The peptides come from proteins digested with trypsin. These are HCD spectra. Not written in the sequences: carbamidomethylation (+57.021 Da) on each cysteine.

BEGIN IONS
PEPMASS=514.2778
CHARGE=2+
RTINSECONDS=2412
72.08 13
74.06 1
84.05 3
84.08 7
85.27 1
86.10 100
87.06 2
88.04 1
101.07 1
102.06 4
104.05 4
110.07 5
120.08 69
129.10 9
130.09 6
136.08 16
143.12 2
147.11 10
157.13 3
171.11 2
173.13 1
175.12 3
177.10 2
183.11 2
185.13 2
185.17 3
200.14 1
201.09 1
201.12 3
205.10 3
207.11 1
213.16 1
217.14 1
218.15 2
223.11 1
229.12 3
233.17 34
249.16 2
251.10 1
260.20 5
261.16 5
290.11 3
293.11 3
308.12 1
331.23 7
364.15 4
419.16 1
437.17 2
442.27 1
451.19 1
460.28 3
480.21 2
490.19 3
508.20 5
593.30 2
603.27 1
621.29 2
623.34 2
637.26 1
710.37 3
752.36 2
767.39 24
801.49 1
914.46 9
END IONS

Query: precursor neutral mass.
Evaluating 2 × (m/z − 1.00728) gives 1026.541 Da.

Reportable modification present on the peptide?
No, none.

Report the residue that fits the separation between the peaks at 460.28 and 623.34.
A residue mass of 163.06, that of tyrosine (Y), matches the observed gap of 163.06.

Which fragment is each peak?
147.11 y1 +K; 260.20 y2 +L; 331.23 y3 +A; 460.28 y4 +E; 623.34 y5 +Y; 710.37 y6 +S; 767.39 y7 +G; 914.46 y8 +F; 261.16 b2 +LF; 129.10 y1-H2O; 130.09 y1-NH3; 442.27 y4-H2O; 233.17 a2; 157.13 int. AL-CO; 177.10 int. FG-CO; 185.13 int. AL; 201.09 int. EA; 205.10 int. FG; 223.11 int. SY-CO; 251.10 int. SY; 290.11 int. GSY-H2O; 293.11 int. YE; 308.12 int. GSY; 364.15 int. YEA; 437.17 int. GSYE; 451.19 int. SYEA; 84.05 imm. E-H2O; 84.08 imm. K-NH3; 86.10 imm. L/I; 102.06 imm. E; 120.08 imm. F; 136.08 imm. Y

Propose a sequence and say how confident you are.
  LFGSYEALK (prob. 99%)

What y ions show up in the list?
y1, y2, y3, y4, y5, y6, y7 and y8.